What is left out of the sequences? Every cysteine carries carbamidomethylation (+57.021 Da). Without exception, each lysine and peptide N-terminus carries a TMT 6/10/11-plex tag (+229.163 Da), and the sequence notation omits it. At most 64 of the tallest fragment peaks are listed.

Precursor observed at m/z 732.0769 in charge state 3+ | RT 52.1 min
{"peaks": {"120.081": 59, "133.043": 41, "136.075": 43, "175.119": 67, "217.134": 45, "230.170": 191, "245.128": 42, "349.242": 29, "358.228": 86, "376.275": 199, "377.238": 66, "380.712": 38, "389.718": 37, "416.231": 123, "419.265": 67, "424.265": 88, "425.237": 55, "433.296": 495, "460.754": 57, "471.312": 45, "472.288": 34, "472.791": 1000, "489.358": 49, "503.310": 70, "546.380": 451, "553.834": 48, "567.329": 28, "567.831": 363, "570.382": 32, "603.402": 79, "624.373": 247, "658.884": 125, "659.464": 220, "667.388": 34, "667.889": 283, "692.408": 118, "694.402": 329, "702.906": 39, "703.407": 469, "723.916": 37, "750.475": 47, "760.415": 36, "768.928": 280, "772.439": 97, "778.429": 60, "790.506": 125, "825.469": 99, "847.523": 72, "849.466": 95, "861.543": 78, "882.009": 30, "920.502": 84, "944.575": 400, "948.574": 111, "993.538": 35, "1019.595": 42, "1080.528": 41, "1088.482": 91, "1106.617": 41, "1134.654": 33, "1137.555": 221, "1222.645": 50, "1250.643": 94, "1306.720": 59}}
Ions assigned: [(376.275, "y1 +K"), (489.358, "y2 +L"), (603.402, "y3 +N"), (750.475, "y4 +F"), (847.523, "y5 +P"), (424.265, "y5(2+)"), (944.575, "y6 +P"), (472.791, "y6(2+)"), (778.429, "b5"), (849.466, "b6 +A"), (920.502, "b7 +A"), (1080.528, "b8 +C"), (1137.555, "b9 +G"), (1250.643, "b10 +I"), (760.415, "b5-H2O"), (1222.645, "a10"), (120.081, "imm F"), (133.043, "imm C(cam)"), (136.075, "imm Y"), (230.170, "cleaved tag")]
Best hit: LNYGTAACGIPPFNLK (confidence 99%)
Modifications: only the fixed ones
Chemical formula: C95[13C]8H162N22[15N]2O26S
Intensity explained: 36%
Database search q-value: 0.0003
Order taken from the database: L1-T5
Likely interfering peptide: QIVSDLLGFSR (2+), giving y1 175.119, b2 471.312, b3 570.382, y6 692.408, b5 772.439, y9 993.538, y10 1106.617

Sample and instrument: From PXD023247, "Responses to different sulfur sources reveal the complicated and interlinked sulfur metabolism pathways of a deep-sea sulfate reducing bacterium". The material is from Oceanidesulfovibrio marinus. Recorded for this sample: run type: fraction series; strain: CS1; material: cells. Digest: trypsin. Note that the data were acquired on Q Exactive Plus with HCD fragmentation.